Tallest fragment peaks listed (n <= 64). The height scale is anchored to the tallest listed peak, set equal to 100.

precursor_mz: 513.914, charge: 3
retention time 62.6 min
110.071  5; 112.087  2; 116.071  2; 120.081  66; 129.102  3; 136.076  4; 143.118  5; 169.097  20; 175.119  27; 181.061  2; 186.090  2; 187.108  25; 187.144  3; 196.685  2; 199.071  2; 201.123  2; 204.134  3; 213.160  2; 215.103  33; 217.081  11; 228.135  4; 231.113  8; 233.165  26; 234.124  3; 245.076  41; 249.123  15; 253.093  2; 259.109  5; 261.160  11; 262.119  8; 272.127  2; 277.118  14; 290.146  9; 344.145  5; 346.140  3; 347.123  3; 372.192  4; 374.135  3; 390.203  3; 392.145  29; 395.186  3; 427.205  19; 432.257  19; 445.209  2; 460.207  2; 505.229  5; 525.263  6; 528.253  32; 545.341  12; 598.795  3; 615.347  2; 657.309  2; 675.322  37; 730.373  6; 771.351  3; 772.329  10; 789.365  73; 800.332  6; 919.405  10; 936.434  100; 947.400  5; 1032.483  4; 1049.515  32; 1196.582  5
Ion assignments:
* 175.119 = y1
* 290.146 = y2
* 427.205 = y3
* 528.253 = y4
* 675.322 = y5
* 789.365 = y6
* 395.186 = y6^2
* 936.434 = y7
* 1049.515 = y8
* 525.263 = y8^2
* 1196.582 = y9
* 598.795 = y9^2
* 215.103 = b2
* 344.145 = b3
* 657.309 = y5-H2O
* 771.351 = y6-H2O
* 919.405 = y7-NH3
* 460.207 = y7-NH3^2
* 1032.483 = y8-NH3
* 187.108 = a2
* 217.081 = internal DE-CO
* 231.113 = internal FT-H2O
* 233.165 = internal FL-CO
* 234.124 = internal FN-CO
* 245.076 = internal DE
* 249.123 = internal FT
* 253.093 = internal HD
* 259.109 = internal EF-H2O
* 261.160 = internal FL
* 262.119 = internal FN
* 277.118 = internal EF
* 372.192 = internal EFL-H2O
* 374.135 = internal DEF-H2O
* 390.203 = internal EFL
* 392.145 = internal DEF
* 505.229 = internal DEFL
* 110.071 = immonium H
* 112.087 = immonium R-NH3
* 120.081 = immonium F
Possible peptides:
#1 VDEFLFNFTHDR 0.99
Modifications: none; Molecular formula: C71H98N18O21; Backbone bonds with an ion: 10 of 11; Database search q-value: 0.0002; Taxon: Sordaria macrospora; Termini: one end was not made by the enzyme; Residues whose order the peaks leave open: V1-D2

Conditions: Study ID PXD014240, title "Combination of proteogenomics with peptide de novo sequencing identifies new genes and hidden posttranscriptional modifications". Source organism: Sordaria macrospora. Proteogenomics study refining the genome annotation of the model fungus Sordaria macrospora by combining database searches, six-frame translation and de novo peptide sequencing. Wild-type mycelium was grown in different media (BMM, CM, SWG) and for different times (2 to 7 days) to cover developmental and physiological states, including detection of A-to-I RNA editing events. Experimental condition: strain: R19027 (wild type); genotype: wild type; genome: PRJNA391581; material: mycelium; time: 7 days; medium: BMM liquid medium; method: trypsin digestion, pH 8. Proteolytic enzyme: trypsin.